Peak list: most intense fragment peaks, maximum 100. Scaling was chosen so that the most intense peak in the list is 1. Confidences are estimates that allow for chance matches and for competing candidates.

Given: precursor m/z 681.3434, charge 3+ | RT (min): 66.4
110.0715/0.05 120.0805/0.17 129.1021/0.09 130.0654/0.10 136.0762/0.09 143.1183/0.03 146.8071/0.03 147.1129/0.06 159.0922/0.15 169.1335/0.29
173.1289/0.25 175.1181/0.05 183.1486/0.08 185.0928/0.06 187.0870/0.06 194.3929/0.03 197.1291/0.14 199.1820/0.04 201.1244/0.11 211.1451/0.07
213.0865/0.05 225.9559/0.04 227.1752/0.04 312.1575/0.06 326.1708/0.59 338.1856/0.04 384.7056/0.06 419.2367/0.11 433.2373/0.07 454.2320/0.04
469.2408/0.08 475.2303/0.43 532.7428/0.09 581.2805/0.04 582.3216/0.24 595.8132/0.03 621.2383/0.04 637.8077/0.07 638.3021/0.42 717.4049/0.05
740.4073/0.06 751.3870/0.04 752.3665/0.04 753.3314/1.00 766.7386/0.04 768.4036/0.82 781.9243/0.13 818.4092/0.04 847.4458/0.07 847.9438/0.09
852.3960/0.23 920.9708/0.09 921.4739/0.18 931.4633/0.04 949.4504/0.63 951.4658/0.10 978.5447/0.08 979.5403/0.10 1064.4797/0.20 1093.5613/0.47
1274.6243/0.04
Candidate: KGPADIWPLDPVN[Deamidated]GGWYR
Reliability: 0.99
Alternatives: none
Chemical formula: C96H136N24O26
Precursor neutral mass: 2041.008 Da
Stretches of unproven order: K1-D5, G15-W16
Peak identities: 753.3314 is y6, 768.4036 is b7, 949.4504 is y8, 326.1708 is PLD internal, 1093.5613 is b10, 475.2303 is y8++, 638.3021 is y5, 169.1335 is PV-CO internal, 582.3216 is b6, 852.3960 is y7, 1064.4797 is y9, 159.0922 is immonium W, 197.1291 is PV internal, 136.0762 is immonium Y, 532.7428 is y9++, 469.2408 is b5, 978.5447 is b9, 183.1486 is PL-CO internal, 637.8077 is y11++, 433.2373 is b8++, 211.1451 is PL internal, 847.4458 is b8-H2O, 384.7056 is b7++, 185.0928 is DP-CO internal, 312.1575 is DPV internal, 740.4073 is a7, 175.1181 is y1, 213.0865 is DP internal, 751.3870 is b7-NH3, 1274.6243 is y11, 581.2805 is y4, 338.1856 is y2, 595.8132 is b11++

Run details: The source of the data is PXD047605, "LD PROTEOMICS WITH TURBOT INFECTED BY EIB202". Source organism: Scophthalmus maximus. Conditions of this sample: material: liver lipid droplets; time: 48 hours post-injection; treatment: PBS injection (control). For digestion, trypsin was used. Peptides were fragmented with HCD and the spectra were recorded on Q Exactive HF.